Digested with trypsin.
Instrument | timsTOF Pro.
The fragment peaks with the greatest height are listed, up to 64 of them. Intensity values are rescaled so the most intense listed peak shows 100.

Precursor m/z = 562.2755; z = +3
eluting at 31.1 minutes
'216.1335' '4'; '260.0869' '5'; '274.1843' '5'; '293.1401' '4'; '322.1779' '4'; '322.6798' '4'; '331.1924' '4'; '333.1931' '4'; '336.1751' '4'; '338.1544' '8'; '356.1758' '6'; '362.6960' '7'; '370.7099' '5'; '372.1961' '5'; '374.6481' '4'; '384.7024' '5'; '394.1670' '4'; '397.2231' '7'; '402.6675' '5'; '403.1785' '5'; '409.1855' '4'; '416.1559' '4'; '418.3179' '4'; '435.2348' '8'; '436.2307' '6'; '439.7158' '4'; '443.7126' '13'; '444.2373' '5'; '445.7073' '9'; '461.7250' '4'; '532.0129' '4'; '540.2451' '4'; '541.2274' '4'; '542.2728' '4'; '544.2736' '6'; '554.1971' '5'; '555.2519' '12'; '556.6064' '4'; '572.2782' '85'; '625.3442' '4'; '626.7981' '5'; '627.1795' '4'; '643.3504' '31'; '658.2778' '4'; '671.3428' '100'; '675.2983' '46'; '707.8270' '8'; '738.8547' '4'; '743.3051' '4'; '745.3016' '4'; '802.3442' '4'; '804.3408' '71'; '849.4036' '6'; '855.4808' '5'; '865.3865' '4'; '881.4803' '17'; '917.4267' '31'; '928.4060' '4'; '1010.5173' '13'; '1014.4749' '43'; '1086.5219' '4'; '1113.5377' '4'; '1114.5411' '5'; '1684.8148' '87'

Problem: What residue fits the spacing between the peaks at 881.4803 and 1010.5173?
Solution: Here the gap is 129.0370, a match for glutamate (E) with its residue mass of 129.0426.

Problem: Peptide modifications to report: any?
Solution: No, nothing to report.

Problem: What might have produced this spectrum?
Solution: TNRAEVPIECHYPR
Estimated confidence: near certain
Alternative assignments: none found

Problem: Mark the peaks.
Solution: 435.2348 [y3 +YPR] | 675.2983 [y5 +CH] | 338.1544 [y5^2] | 804.3408 [y6 +E] | 402.6675 [y6^2] | 917.4267 [y7 +I] | 1014.4749 [y8 +P] | 372.1961 [b3 +TNR] | 572.2782 [b5 +AE] | 671.3428 [b6 +V] | 336.1751 [b6^2] | 384.7024 [b7^2 +P] | 881.4803 [b8 +I] | 1010.5173 [b9 +E] | 1113.5377 [b10 +C] | 658.2778 [y5-17] | 394.1670 [y6-17^2] | 555.2519 [b5-17] | 643.3504 [a6] | 556.6064 [precursor-17^3] | 1684.8148 [precursor] | 1114.5411 [b10 13C]

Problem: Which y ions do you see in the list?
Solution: y3, y5, y6, y7 and y8.